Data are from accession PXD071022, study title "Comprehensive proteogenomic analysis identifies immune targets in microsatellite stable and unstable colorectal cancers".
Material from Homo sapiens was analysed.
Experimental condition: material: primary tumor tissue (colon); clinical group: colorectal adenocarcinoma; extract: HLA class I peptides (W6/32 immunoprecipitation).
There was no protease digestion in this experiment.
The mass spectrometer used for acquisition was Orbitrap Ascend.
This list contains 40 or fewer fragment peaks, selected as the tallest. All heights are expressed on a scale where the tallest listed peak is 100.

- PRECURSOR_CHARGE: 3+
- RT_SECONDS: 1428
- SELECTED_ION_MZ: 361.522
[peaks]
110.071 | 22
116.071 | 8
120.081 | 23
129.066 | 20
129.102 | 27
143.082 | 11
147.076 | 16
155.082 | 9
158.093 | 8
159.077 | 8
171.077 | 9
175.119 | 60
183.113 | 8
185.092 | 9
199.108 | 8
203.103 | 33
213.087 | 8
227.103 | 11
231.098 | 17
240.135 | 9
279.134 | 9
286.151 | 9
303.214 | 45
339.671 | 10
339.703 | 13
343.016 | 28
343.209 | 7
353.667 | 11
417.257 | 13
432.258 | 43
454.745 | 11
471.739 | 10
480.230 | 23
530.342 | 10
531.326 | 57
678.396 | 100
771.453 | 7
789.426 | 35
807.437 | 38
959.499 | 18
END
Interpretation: SSTEFVEKR
How sure: almost certain
Modifications: none
Chemical formula: C46H75N13O17
Calculated monoisotopic mass: 1081.5404 Da
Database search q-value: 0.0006
Protein: Sorting nexin-2 (SNX2, O60749)
Neutral mass: 1081.544 Da
Peak identities: 120.081 -> Imm-F | 147.076 -> a2 | 158.093 -> y1-17 | 175.119 -> y1 | 203.103 -> TE-28 internal | 213.087 -> TE-18 internal | 231.098 -> TE internal | 303.214 -> y2 | 339.703 -> y5^2 | 432.258 -> y3 | 454.745 -> y7^2 | 531.326 -> y4 | 678.396 -> y5 | 789.426 -> y6-18 | 807.437 -> y6